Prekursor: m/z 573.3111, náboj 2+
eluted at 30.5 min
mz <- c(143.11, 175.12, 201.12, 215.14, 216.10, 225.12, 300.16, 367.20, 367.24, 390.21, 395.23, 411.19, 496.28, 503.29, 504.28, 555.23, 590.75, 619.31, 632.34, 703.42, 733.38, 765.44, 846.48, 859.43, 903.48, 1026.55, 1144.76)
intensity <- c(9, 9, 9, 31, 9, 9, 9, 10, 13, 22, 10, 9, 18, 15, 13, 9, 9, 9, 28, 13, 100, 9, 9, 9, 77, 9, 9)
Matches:
  EIGITELSQR: 99%
Mods: none; Formula: C48H84N14O18; Calculated monoisotopic mass: 1144.6088 Da; Share of listed intensity explained: 73%; Backbone bonds with an ion: 7 of 9; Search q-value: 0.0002; Precursor neutral mass: 1144.608 Da; Residues whose order the peaks leave open: E1-I2, S8-Q9
Explained peaks:
733.38: y6
903.48: y8
215.14: a2
632.34: y5
390.21: y3
496.28: b5-H2O
503.29: y4
367.20: y6 2+
395.23: b4-H2O
216.10: int SQ
846.48: y7
300.16: b3
175.12: y1
225.12: b2-H2O

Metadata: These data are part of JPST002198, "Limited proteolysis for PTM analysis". Proteins were digested with trypsin. The peptides were measured on TripleTOF 5600.